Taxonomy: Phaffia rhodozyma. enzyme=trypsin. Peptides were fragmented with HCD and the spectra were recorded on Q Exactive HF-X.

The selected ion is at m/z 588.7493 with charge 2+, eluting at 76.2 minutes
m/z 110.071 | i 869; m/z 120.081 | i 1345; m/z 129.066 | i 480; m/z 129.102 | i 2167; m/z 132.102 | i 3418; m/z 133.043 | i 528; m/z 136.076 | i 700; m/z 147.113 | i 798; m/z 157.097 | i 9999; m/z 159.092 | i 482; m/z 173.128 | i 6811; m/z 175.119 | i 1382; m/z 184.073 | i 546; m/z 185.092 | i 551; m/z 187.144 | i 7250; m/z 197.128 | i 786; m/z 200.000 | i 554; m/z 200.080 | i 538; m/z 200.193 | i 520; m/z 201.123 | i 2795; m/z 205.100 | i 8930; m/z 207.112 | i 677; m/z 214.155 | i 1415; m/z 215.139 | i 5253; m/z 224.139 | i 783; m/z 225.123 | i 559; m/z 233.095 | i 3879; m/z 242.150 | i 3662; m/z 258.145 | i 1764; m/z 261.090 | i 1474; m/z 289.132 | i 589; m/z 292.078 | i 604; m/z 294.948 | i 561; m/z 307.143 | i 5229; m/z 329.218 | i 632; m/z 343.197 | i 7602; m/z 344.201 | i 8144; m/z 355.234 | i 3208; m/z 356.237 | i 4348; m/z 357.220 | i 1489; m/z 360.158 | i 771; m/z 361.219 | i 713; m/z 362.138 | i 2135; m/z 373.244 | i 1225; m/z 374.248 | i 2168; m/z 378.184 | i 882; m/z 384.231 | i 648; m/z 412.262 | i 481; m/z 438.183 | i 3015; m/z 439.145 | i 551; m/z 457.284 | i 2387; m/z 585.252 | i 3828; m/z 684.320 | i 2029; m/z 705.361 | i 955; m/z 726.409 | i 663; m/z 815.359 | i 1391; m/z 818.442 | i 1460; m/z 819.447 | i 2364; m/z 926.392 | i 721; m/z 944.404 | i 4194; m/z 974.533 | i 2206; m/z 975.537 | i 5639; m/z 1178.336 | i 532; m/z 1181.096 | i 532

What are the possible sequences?
TMEMVFMC[Carbamidomethyl]K (high, 99%)

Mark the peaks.
imm F 120.081, y1-H2O 129.102, imm C(cam) 133.043, y1 147.113, a2 205.100, b2 233.095, y2-H2O 289.132, y2 307.143, internal-EMV 360.158, b3 362.138, internal-MVF 378.184, y3 438.183, internal-FMC[Carbamidomethyl] 439.145, y4 585.252, y5 684.320, y6 815.359, y7-H2O 926.392, y7 944.404

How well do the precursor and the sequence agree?
Error -0.6 ppm vs. calculated m/z 588.7496.